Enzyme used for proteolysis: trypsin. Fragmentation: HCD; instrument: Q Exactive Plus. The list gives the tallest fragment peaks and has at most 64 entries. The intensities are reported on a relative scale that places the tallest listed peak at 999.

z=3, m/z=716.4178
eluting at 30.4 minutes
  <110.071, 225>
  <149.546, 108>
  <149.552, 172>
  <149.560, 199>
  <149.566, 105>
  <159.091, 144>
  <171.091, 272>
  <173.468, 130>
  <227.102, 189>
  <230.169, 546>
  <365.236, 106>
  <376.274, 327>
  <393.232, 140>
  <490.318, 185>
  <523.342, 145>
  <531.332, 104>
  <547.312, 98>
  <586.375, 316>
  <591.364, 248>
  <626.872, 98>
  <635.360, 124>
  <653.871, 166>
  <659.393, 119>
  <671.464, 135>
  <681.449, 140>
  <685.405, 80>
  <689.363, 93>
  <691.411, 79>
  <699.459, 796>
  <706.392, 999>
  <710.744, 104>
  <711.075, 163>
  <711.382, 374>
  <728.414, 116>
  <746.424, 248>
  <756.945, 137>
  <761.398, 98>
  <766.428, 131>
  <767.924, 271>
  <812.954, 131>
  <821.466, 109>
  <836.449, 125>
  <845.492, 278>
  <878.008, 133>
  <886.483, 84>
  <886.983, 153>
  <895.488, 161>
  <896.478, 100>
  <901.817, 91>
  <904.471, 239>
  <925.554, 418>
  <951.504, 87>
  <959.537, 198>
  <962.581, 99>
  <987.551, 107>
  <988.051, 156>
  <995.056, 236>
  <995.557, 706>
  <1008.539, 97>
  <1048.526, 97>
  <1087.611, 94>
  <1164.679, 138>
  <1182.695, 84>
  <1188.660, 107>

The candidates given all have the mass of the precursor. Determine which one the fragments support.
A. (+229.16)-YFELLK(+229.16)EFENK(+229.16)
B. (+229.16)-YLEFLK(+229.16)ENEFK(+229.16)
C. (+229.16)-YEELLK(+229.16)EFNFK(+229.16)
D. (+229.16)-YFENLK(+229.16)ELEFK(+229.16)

Best fit: B

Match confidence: 0.99
Marked peaks:
230.169	whole tag
365.236	a1
376.274	y1
393.232	b1
523.342	y2
626.872	y6^2+
635.360	b3
691.411	b7^2+
710.744	precursor-17^3+
711.075	precursor-17^3+ iso1
756.945	y8^2+
766.428	y4
812.954	b9^2+
821.466	y9^2+
878.008	y10^2+
886.483	b10^2+
886.983	b10^2+ iso1